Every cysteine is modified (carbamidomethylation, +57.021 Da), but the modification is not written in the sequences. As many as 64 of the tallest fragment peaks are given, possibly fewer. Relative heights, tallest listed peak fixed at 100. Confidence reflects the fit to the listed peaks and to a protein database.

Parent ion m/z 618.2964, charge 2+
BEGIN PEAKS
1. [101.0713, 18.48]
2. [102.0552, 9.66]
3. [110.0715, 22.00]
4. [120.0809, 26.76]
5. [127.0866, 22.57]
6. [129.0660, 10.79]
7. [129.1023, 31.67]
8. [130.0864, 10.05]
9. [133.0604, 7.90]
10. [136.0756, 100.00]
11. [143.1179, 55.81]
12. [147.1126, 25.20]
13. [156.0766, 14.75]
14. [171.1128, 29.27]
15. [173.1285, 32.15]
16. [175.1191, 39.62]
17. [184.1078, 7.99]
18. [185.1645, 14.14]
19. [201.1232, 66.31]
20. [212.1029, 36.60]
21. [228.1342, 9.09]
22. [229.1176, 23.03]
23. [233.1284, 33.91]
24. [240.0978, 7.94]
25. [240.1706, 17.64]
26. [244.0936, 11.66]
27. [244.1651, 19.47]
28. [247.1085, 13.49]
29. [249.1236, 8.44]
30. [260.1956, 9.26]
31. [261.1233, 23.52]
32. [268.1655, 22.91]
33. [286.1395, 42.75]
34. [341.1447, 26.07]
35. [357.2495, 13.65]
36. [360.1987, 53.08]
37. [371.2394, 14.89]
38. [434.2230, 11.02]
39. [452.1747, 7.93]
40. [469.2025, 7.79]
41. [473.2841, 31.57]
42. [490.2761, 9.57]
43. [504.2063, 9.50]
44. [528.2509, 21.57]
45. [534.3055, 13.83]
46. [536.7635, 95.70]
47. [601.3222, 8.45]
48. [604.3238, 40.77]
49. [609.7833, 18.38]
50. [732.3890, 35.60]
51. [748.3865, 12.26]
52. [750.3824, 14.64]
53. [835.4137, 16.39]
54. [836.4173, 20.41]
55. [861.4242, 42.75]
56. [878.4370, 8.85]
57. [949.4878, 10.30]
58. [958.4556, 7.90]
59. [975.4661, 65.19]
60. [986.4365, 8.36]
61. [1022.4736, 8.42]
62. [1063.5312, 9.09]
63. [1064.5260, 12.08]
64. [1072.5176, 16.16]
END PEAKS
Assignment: YPNEQMLGQR
Estimated probability: 0.99
Theoretical neutral mass: 1234.5765 Da | Intensity explained: 50% | Cleavages seen: 8 of 9 | Observed mass: 1234.578 Da
Marked peaks:
Imm-Q	101.0713
Imm-E	102.0552
Imm-Y	136.0756
y_1	175.1191
int. PN-CO	184.1078
int. PN	212.1029
a_2	233.1284
int. NE	244.0936
b_2	261.1233
int. PNE	341.1447
y_3	360.1987
int. PNEQ	469.2025
y_4	473.2841
b_4	504.2063
y_9-NH3++	528.2509
y_9++	536.7635
y_5	604.3238
precursor-NH3++	609.7833
y_6	732.3890
y_7	861.4242
y_8	975.4661
y_9	1072.5176
Probably mixed in: AVDLSGGSISAEK/2 at m/z 617.32, with y_1 147.1126, b_2 171.1128, b_3 286.1395, y_4 434.2230, y_8 748.3865, y_9 835.4137, y_11 1063.5312

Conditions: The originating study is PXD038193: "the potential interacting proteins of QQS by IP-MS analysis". The sample originates from Arabidopsis thaliana. Sample conditions: material: anthers; time: flower stage 12-15; genotype: QQS overexpression (35S:QQS-Flag); extract: anti-FLAG immunoprecipitation. Protein digestion was performed with trypsin. These are HCD spectra acquired on LTQ.